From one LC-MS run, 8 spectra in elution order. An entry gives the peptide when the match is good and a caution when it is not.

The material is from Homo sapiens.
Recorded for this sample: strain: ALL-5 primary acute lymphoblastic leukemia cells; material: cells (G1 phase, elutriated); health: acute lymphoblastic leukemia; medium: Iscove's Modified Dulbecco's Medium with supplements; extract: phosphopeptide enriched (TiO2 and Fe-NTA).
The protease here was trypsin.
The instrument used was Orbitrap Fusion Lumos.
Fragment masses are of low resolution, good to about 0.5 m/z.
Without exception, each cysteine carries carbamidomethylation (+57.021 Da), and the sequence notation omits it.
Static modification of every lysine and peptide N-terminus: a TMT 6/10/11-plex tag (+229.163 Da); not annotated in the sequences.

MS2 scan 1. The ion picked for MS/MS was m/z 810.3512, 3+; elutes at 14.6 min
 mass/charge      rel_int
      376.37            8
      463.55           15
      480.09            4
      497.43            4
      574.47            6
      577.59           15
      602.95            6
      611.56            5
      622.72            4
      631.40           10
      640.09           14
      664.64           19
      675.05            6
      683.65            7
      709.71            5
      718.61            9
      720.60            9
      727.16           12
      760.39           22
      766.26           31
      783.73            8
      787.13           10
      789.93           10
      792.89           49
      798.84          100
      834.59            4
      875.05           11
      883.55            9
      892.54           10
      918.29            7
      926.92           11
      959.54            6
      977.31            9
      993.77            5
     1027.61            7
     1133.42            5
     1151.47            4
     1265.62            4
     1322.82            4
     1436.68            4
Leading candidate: MSGGS[+79.9663]TM[+15.9949]SSGGGNTNNSNSK (45%); MS[+79.9663]GGSTM[+15.9949]SSGGGNTNNSNSK (35%); MSGGST[+79.9663]M[+15.9949]SSGGGNTNNSNSK (5%)
Matched peaks under the best match:
ion	m/z
y1	376.37
y2	463.55
y7^2	497.43
y3	577.59
y10^2	611.56
y11^2	640.09
y4	664.64
y12^2	683.65
b14-H3PO4^2	720.60
y13^2	727.16
b14-H2O^2 or y5-H2O	760.39
b16-H3PO4^2	834.59
b16^2	883.55
y6	892.54
b17^2	926.92
b7-H2O	959.54
b7	977.31
y7	993.77
b19^2	1027.61
b9-H2O	1133.42
b9	1151.47
b11	1265.62
b12	1322.82
b13	1436.68

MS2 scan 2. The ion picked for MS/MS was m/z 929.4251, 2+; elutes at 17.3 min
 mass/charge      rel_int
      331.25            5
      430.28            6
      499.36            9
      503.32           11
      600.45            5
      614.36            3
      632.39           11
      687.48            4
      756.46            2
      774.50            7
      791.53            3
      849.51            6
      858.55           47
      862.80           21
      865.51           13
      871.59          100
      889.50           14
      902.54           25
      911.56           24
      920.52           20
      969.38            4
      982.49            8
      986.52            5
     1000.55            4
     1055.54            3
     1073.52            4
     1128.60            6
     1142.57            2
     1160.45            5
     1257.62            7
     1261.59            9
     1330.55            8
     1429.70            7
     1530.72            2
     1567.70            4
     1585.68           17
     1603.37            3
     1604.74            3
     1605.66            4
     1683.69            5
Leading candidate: TVS[+79.9663]TSSQPEENVDR (95%)
Precursor error: +0.0 ppm
Cleavages seen: 10 of 13
Matched peaks:
ion	m/z
b1	331.25
b2	430.28
b3-H3PO4	499.36
y4	503.32
b4-H3PO4	600.45
y5-H2O	614.36
y5	632.39
b5-H3PO4	687.48
b6-H3PO4	774.50
y7	858.55
b7-H3PO4	902.54
parent-H2O^2	920.52
y8-NH3	969.38
b7-H2O	982.49
y8	986.52
b7	1000.55
y9-H2O	1055.54
y9	1073.52
b9-H3PO4	1128.60
y10-H2O	1142.57
y10	1160.45
b10-H3PO4	1257.62
y11	1261.59
y12-H3PO4	1330.55
y13-H3PO4	1429.70
b13-H3PO4	1585.68
b13	1683.69

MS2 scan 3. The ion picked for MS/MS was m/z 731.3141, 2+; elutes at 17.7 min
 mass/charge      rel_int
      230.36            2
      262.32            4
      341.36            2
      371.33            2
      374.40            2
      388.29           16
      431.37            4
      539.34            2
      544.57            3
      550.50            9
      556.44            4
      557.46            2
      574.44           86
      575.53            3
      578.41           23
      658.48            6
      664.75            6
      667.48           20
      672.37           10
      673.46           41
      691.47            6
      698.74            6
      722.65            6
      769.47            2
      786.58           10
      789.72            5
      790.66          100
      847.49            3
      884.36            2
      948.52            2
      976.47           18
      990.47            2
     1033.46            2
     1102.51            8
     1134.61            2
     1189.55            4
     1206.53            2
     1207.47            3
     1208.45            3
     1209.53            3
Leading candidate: GSGFPDGEGS[+79.9663]SR (85%); GSGFPDGEGSS[+79.9663]R (15%)
Precursor error: +0.0 ppm
Cleavages seen: 7 of 11
Matched peaks under the best match:
ion	m/z
y2	262.32
b2	374.40
y4-H3PO4	388.29
b3	431.37
a4	550.50
y6-H3PO4	574.44
y6-H3PO4 iso1	575.53
b4	578.41
b5-NH3	658.48
y6	672.37
parent-H2O^2	722.65
y8-H3PO4	786.58
b6	790.66
b7	847.49
y8	884.36
b8	976.47
y10-H3PO4	990.47
b10-H3PO4	1102.51
b11-H3PO4	1189.55

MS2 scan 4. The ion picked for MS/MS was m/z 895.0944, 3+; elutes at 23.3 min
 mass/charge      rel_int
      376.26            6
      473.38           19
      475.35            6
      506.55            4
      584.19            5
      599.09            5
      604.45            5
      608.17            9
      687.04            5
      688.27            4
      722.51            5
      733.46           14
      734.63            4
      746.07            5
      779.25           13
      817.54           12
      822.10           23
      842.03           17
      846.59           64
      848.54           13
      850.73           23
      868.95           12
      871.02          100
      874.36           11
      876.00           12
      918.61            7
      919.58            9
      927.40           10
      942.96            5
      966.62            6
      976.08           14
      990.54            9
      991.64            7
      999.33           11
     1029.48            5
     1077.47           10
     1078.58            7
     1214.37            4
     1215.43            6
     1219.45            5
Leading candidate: VMSSS[+79.9663]NPDLAGTHSAADEEVK (50%); VMSS[+79.9663]SNPDLAGTHSAADEEVK (40%); VMS[+79.9663]SSNPDLAGTHSAADEEVK (10%)
Matched peaks under the best match:
ion	m/z
y1	376.26
y2	475.35
y3	604.45
y9^2	608.17
y11^2	687.04
y12^2	722.51
y4	733.46
y4 iso1	734.63
y13^2	779.25
b6-H3PO4	817.54
y5	848.54
b15-NH3^2 or b15-H2O^2	874.36
y15-H2O^2	876.00
b16^2	918.61
y6	919.58
b17-H3PO4^2	927.40
b17^2	976.08
y7	990.54
b8-H3PO4	1029.48
y8	1077.47
y8 iso1	1078.58

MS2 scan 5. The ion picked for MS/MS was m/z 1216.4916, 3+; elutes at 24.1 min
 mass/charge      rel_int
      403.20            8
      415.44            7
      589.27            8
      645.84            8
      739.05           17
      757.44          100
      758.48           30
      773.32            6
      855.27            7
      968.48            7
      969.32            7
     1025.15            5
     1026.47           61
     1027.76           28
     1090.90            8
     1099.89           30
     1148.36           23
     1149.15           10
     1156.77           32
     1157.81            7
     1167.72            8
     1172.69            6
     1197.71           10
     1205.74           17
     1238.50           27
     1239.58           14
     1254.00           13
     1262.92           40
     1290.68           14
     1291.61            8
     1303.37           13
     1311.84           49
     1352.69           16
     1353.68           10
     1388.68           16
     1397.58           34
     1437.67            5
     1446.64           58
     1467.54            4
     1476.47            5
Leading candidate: GQPGPNHEEDADS[+79.9663]YENMDNPDGPDPAWGGGGR (75%); GQPGPNHEEDADSY[+79.9663]ENMDNPDGPDPAWGGGGR (25%)
Matched peaks under the best match:
ion	m/z
y5	403.20
b2	415.44
y6	589.27
b10^2	645.84
b12^2	739.05
y8	757.44
y8 iso1	758.48
b13-H3PO4^2	773.32
b15^2	968.48
y11	1026.47
b17^2	1090.90
b18-H3PO4^2	1099.89
b18^2	1148.36
b19-H3PO4^2	1156.77
b19^2	1205.74
y13	1238.50
y13 iso1	1239.58
b20^2	1254.00
b21-H3PO4^2	1262.92
b10	1290.68
b10 iso1	1291.61
b21^2	1311.84
y14	1352.69
y14 iso1	1353.68
b23^2	1388.68
y15	1467.54
b12	1476.47

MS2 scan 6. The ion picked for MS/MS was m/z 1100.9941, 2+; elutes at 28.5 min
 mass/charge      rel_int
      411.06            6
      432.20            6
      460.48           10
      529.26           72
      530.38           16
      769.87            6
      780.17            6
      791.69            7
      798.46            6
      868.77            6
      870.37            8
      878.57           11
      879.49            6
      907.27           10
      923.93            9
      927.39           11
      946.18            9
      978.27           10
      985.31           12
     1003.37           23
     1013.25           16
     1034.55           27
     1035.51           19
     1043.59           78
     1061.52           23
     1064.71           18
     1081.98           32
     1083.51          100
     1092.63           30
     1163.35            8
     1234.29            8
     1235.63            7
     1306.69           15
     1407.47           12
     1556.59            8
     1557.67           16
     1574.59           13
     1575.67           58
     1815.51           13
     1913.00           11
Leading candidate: TES[+79.9663]PATAAETASEELDNR (90%)
Precursor error: +0.0 ppm
Cleavages seen: 4 of 17
Matched peaks:
ion	m/z
a2	432.20
b2	460.48
b3-H3PO4	529.26
b3-H3PO4 iso1	530.38
b6-H3PO4	798.46
b6-H2O	878.57
b6-H2O iso1	879.49
y9	1034.55
y9 iso1	1035.51
y15-NH3	1557.67
y15	1574.59
b16	1913.00

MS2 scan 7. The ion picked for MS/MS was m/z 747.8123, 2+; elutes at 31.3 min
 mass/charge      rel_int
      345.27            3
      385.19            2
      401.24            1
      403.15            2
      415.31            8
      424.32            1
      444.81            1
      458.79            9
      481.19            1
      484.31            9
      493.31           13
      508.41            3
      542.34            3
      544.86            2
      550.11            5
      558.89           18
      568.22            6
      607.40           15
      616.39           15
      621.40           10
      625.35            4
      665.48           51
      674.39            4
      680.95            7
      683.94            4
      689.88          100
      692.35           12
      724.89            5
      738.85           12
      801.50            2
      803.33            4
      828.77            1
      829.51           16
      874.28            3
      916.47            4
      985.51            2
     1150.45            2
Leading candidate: DYLAHSS[+79.9663]MDF (98%)
Precursor error: -0.0 ppm
Cleavages seen: 8 of 9
Matched peaks:
ion	m/z
b1	345.27
b5^2	415.31
b6^2	458.79
y4-H3PO4	481.19
b7-H3PO4^2	493.31
b2	508.41
b7^2	542.34
b8-H3PO4^2	558.89
y5-H3PO4	568.22
b9-H3PO4^2	616.39
b3	621.40
b9^2	665.48
b4-H2O	674.39
b4	692.35
parent-H2O^2	738.85
y6	803.33
b5	829.51
y7	874.28
b6	916.47
b7-H3PO4	985.51

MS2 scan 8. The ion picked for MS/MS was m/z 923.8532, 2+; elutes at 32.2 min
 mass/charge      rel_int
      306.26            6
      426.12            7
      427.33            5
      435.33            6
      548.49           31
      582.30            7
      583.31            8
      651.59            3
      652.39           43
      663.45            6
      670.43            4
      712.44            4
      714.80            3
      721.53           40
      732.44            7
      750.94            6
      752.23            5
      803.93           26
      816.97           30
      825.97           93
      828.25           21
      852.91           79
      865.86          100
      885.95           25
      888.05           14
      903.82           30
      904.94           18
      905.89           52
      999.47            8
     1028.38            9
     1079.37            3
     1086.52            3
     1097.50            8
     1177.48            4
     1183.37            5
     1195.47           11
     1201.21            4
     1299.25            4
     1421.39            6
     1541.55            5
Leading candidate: FCDS[+79.9663]PTS[+79.9663]DLEMR (80%); FCDS[+79.9663]PT[+79.9663]SDLEMR (15%)
Matched peaks under the best match:
ion	m/z
y2	306.26
y3	435.33
y4	548.49
b3	652.39
y5	663.45
b4-H3PO4	721.53
y6-H3PO4	732.44
b6-H2O	999.47
y8	1028.38
b7-H3PO4	1086.52
y9-H3PO4	1097.50
y9-H2O	1177.48
y9	1195.47
b10	1541.55